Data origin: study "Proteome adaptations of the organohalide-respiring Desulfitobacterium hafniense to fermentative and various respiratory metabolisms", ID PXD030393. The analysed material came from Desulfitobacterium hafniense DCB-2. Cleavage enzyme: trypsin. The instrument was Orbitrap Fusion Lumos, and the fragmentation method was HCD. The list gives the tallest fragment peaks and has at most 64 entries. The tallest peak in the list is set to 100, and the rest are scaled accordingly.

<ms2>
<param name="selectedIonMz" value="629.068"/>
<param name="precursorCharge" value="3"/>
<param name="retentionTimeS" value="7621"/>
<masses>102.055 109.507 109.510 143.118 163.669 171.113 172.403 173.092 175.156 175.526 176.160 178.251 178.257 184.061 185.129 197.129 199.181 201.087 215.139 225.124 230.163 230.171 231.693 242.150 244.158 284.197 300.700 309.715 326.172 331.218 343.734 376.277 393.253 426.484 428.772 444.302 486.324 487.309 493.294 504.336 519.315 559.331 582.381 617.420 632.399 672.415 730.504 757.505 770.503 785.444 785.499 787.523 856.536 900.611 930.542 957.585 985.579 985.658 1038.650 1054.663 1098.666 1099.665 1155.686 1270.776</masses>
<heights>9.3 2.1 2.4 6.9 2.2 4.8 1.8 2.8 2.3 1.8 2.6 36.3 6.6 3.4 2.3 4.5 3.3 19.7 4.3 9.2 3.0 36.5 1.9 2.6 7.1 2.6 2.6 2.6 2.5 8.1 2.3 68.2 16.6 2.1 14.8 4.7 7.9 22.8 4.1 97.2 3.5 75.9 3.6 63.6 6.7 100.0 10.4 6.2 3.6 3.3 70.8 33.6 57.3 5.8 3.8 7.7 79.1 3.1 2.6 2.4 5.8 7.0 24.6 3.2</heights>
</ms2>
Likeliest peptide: [+229.1629]-TLDLLAELGILQK[+229.1629] (high)
Mods: a TMT 6/10/11-plex tag on the N-terminus and a TMT 6/10/11-plex tag on K13
Molecular formula: C81[13C]8H155N17[15N]2O24
Calculated mass: 1884.1701 Da
Intensity explained: 84%
Bonds covered: 12 of 12
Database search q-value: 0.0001
Source protein: Ferric uptake regulator, Fur family (Dhaf_2982, B8FYT2)
Position in protein: 69-81
Organism: Desulfitobacterium hafniense
Neutral mass: 1884.182 Da
Order not shown by the fragments: none
What each peak is: [(102.055, "imm E"), (143.118, "internal LG-CO"), (171.113, "internal LG"), (173.092, "internal AE-CO"), (185.129, "internal LA"), (201.087, "internal AE"), (230.171, "tag ion"), (242.150, "internal LQ"), (244.158, "y2-NH3++"), (284.197, "internal LGI"), (300.700, "y3-NH3++"), (331.218, "b1"), (376.277, "y1"), (444.302, "b2"), (486.324, "y2-H2O"), (487.309, "y2-NH3"), (504.336, "y2"), (559.331, "b3"), (617.420, "y3"), (672.415, "b4"), (730.504, "y4"), (757.505, "a5"), (770.503, "y5-NH3"), (785.499, "b5"), (787.523, "y5"), (856.536, "b6"), (900.611, "y6"), (957.585, "a7"), (985.579, "b7"), (1098.666, "b8"), (1099.665, "b8 isotope"), (1155.686, "b9")]